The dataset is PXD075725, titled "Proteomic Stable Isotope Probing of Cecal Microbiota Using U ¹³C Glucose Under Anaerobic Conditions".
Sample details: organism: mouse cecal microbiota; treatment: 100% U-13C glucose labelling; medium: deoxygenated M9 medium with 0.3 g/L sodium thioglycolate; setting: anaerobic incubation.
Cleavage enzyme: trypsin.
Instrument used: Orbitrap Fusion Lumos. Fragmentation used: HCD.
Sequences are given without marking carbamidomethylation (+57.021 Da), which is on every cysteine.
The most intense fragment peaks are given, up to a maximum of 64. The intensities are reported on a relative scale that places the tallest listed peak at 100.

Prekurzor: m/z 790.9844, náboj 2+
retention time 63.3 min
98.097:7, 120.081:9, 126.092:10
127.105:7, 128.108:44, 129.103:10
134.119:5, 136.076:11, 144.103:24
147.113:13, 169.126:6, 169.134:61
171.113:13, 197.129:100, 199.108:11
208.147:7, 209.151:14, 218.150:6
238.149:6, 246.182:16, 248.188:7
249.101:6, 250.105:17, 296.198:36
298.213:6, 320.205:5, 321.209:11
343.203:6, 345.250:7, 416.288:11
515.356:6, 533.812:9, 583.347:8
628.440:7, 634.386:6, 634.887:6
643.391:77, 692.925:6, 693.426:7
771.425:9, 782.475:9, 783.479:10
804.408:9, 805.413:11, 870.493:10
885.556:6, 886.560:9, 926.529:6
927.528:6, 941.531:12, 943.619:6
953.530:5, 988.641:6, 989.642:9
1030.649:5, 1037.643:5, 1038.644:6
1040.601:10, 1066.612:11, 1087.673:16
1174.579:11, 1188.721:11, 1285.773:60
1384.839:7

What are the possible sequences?
VPVPTGSTTILVAVVK
Certainty: near certain
Close rivals: -

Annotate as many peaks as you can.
[(129.103, "y1-H2O"), (147.113, "y1"), (169.134, "a2"), (171.113, "int VA"), (197.129, "b2"), (199.108, "int PT"), (246.182, "y2"), (296.198, "b3"), (345.250, "y3"), (416.288, "y4"), (515.356, "y5"), (628.440, "y6"), (634.386, "y13-H2O++"), (634.887, "y13-H2O++ isotope"), (643.391, "y13++"), (692.925, "y14++"), (693.426, "y14++ isotope"), (782.475, "p-NH3++"), (943.619, "y9"), (953.530, "b10"), (1030.649, "y10"), (1066.612, "b11"), (1087.673, "y11"), (1188.721, "y12"), (1285.773, "y13"), (1384.839, "y14")]